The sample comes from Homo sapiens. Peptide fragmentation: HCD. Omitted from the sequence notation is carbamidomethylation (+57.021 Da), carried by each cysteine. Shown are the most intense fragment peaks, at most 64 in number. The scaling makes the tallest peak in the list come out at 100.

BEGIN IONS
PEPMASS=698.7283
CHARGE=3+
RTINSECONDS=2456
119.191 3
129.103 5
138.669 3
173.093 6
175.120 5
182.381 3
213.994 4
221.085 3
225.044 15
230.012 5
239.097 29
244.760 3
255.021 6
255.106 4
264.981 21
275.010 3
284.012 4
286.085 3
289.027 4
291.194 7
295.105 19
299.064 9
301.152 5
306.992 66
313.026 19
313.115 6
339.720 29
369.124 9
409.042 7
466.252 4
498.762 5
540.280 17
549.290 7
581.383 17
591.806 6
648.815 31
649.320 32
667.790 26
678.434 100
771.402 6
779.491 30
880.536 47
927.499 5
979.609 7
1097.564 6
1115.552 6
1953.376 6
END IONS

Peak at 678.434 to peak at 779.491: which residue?
For a gap of 101.057, the match is threonine (T), with residue mass 101.048.

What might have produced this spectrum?
TAQKPTGSVGSTVTTPPPLVR - 99%

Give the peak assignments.
173.093 -> b2, 175.120 -> y1, 291.194 -> y5++, 301.152 -> b3, 339.720 -> y6++, 498.762 -> b11-H2O++, 549.290 -> b12-H2O++, 581.383 -> y5, 678.434 -> y6, 771.402 -> b8, 779.491 -> y7, 880.536 -> y8, 927.499 -> b10, 979.609 -> y9, 1097.564 -> b12-H2O

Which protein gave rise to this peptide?
Transcriptional repressor p66-alpha (GATAD2A, Q86YP4), residues 175 to 195.

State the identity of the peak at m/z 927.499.
The signal at m/z 927.499 is annotated b10: the first 10 residues (TAQKPTGSVG), charge 1+.

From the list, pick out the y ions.
y1, y5, y6, y7, y8 and y9.

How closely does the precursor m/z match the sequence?
The calculated value is m/z 698.7233, and the resulting error is +7.2 ppm.